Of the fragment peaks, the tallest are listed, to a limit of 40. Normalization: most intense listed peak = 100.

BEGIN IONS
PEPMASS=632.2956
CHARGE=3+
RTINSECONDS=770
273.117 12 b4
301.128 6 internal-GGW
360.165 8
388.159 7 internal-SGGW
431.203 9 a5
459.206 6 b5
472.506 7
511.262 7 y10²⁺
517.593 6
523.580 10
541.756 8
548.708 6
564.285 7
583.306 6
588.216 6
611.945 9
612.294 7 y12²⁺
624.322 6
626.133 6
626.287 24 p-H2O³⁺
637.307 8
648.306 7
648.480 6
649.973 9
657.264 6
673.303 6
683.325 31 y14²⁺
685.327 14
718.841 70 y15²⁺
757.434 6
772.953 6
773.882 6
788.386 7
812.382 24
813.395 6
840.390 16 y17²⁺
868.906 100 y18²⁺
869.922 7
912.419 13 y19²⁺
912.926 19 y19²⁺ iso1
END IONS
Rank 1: ASGGWAAASDSRKGGEPAGY [probable, 90%]
Calculated monoisotopic mass: 1893.8606 Da
Precursor error: +2.3 ppm
Share of listed intensity explained: 62%
Cleavages seen: 8 of 19
Taxon: Mus musculus
Neutral mass: 1893.865 Da
Stretches of unproven order: S9-D10, S11-Y20

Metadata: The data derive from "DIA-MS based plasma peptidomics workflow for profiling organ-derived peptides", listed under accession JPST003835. The origin of the sample is Mus musculus. Conditions of this sample: material: pancreas; extract: endogenous peptide extract. The experiment did not involve protease digestion of the sample. Instrument: timsTOF HT.